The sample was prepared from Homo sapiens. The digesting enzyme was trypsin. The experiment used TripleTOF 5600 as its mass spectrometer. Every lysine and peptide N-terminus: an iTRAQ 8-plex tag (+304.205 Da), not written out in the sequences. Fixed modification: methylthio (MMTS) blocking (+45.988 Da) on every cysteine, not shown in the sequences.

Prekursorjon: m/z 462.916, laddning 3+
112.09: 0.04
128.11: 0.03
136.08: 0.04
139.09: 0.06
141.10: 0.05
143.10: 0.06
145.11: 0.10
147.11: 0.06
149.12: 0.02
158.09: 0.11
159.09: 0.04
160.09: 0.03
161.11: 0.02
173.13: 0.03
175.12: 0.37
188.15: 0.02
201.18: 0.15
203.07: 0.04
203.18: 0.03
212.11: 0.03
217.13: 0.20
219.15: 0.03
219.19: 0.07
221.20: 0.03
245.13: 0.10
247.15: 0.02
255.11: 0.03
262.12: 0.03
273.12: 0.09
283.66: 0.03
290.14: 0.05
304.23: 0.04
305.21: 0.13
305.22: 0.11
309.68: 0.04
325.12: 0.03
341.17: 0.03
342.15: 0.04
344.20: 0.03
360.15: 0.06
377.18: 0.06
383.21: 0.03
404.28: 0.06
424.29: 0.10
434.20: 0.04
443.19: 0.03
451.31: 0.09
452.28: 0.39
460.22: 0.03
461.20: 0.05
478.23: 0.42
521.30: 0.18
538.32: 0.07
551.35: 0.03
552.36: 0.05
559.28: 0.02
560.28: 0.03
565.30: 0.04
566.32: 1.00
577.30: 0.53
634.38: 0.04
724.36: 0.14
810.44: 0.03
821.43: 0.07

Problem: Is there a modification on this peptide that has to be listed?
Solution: No, nothing to report.

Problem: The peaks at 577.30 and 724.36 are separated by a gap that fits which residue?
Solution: The interval measures 147.06 and matches phenylalanine (F), residue mass 147.07.

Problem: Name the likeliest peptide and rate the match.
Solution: FNPFVTSDR
Reliability: 99%

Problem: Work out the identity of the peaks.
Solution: 158.09 is y_1-NH3 | 175.12 is y_1 | 217.13 is PF-CO internal | 245.13 is PF internal | 273.12 is y_2-NH3 | 290.14 is y_2 | 305.21 is intact tag | 344.20 is PFV internal | 360.15 is y_3-NH3 | 377.18 is y_3 | 424.29 is a_1 | 452.28 is b_1 | 460.22 is y_4-H2O | 461.20 is y_4-NH3 | 478.23 is y_4 | 538.32 is a_2 | 559.28 is y_5-H2O | 566.32 is b_2 | 577.30 is y_5 | 724.36 is y_6 | 810.44 is b_4 | 821.43 is y_7

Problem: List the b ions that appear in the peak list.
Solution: b1, b2 and b4.